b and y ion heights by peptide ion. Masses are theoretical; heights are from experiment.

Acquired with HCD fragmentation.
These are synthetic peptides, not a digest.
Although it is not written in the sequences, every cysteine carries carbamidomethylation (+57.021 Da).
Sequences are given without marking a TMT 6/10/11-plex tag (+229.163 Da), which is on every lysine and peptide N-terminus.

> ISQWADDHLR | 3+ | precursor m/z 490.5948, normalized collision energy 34
558.345 (100%) (b3)
655.316 (94%) (y5)
726.353 (77%) (y6)
425.262 (70%) (y3)
430.286 (43%) (b2)
540.289 (38%) (y4)
175.119 (36%) (y1)
343.254 (28%) (b1)
288.203 (25%) (y2)
270.648 (17%) (y4 2+)
213.135 (16%) (y3 2+)
328.162 (15%) (y5 2+)
363.680 (14%) (y6 2+)
912.432 (14%) (y7)
744.424 (13%) (b4)
456.720 (4%) (y7 2+)
930.488 (3%) (b6)
1045.515 (3%) (b7)

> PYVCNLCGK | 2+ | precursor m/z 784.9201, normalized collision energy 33
376.276 (100%) (y1)
706.412 (78%) (y4)
490.286 (77%) (b2)
589.355 (73%) (b3)
593.328 (64%) (y3)
980.485 (64%) (y6)
433.297 (46%) (y2)
1079.554 (29%) (y7)
863.428 (24%) (b5)
976.512 (21%) (b6)
1136.543 (13%) (b7)
1242.617 (13%) (y8)
327.223 (3%) (b1)

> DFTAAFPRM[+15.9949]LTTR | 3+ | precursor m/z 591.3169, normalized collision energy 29
735.387 (100%) (b5)
175.119 (56%) (y1)
664.350 (53%) (b4)
882.456 (34%) (b6)
345.197 (19%) (b1)
568.309 (18%) (b8 2+)
799.416 (18%) (b12 2+)
593.313 (17%) (b3)
276.167 (15%) (y2)
714.377 (15%) (y12 2+)
490.298 (11%) (y4)
748.892 (10%) (b11 2+)
492.266 (8%) (b2)
377.214 (7%) (y3)
445.747 (7%) (y7 2+)
637.334 (4%) (y5)
641.826 (3%) (b9 2+)

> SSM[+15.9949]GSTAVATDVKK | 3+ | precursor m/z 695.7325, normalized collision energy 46
416.805 (100%) (y3 2+)
376.276 (97%) (y1)
317.202 (66%) (b1)
404.234 (51%) (b2)
1119.714 (44%) (y6)
832.602 (39%) (y3)
733.534 (38%) (y2)
645.413 (31%) (y8 2+)
1048.677 (27%) (y5)
947.629 (24%) (y4)
474.318 (22%) (y4 2+)
560.361 (22%) (y6 2+)
524.842 (17%) (y5 2+)
608.291 (17%) (b4)
695.937 (15%) (y9 2+)
1218.782 (15%) (y7)
867.408 (13%) (b7)
551.270 (9%) (b3)
609.895 (8%) (y7 2+)
367.270 (6%) (y2 2+)
767.964 (6%) (y11 2+)
1709.914 (6%) (b13)
695.323 (5%) (b5)
739.453 (4%) (y10 2+)
1390.867 (3%) (y9)